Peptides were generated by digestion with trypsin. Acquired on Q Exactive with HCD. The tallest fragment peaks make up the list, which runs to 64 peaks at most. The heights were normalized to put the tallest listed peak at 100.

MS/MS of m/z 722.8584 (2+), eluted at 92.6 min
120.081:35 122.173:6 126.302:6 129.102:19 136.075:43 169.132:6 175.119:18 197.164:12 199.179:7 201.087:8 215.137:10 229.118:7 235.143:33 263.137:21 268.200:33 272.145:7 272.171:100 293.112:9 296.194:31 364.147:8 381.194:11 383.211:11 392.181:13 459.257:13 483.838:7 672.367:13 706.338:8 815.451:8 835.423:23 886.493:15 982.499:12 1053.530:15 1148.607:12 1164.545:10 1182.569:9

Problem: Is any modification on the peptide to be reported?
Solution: No, none to report.

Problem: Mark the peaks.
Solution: 272.171 is y2+ | 136.075 is imm Y | 120.081 is imm F | 235.143 is a2+ | 835.423 is y7+ | 263.137 is b2+ | 175.119 is y1+ | 1053.530 is y9+ | 672.367 is y6+ | 392.181 is b3+ | 982.499 is y8+ | 215.137 is internal LT | 1182.569 is y10+ | 293.112 is internal YE | 364.147 is internal YEA | 201.087 is internal EA

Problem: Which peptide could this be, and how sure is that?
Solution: VYEAFYALTDPR
Conf.: confident

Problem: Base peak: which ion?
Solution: For m/z 272.171, the assignment is y2+: the last 2 residues (PR), charge 1+.

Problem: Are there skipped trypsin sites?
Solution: Missed sites: 0.